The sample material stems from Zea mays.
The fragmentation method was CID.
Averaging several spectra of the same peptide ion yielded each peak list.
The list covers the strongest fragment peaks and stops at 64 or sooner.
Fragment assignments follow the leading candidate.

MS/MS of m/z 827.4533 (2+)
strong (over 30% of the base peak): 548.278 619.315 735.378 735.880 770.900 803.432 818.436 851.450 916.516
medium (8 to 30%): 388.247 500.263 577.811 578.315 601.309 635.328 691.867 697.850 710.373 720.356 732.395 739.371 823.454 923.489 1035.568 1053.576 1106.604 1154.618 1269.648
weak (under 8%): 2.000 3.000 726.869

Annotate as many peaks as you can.
- y4, 388.25
- y5, 548.28
- y6, 619.32
- y7, 732.40
- y8, 803.43
- y9, 916.52
- y10, 1053.58
- y11, 1154.62
- y11(2+), 577.81
- y12, 1269.65
- y12(2+), 635.33
- y13(2+), 691.87
- y14(2+), 735.38
- y15(2+), 770.90
- b5, 500.26
- b6, 601.31
- b8, 851.45
- b10, 1035.57
- b11, 1106.60
- b14(2+), 697.85
- y14-17(2+), 726.87
- b7-18, 720.36
- a8, 823.45
- parent-18(2+), 818.44
- y11(2+)+i, 578.32
- y14(2+)+i, 735.88

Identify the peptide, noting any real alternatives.
- IASLDTHIALAC(cam)AGLK | 99%